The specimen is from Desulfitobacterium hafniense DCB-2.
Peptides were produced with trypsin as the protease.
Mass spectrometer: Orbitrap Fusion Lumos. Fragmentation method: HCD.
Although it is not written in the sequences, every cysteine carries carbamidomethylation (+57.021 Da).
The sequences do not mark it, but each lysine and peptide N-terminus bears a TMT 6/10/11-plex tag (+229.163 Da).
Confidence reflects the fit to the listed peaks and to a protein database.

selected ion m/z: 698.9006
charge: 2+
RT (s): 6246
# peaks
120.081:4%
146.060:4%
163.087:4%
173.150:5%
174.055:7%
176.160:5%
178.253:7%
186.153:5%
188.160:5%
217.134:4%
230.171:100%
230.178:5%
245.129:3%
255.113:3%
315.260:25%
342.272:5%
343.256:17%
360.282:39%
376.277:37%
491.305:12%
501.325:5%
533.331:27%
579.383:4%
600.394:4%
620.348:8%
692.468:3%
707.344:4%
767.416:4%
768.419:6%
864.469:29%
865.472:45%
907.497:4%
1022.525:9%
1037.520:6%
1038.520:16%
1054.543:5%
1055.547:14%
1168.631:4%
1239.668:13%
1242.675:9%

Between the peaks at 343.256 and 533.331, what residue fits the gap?
The interval measures 190.075 and matches tryptophan (W) with oxidation to kynurenine, residue mass 190.074.

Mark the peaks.
376.277 y1
491.305 y2
620.348 y3
767.416 y4
864.469 y5
1054.543 y6
343.256 b1
533.331 b2
1037.520 y6-NH3
315.260 a1
120.081 Imm-F
230.171 intact tag

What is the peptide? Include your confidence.
* IW(+3.99)PFEDK (0.90)

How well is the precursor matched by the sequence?
The mass error is +4.5 ppm, as the calculated m/z is 698.8975.

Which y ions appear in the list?
y1, y2, y3, y4, y5 and y6.

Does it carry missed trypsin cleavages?
The peptide contains none.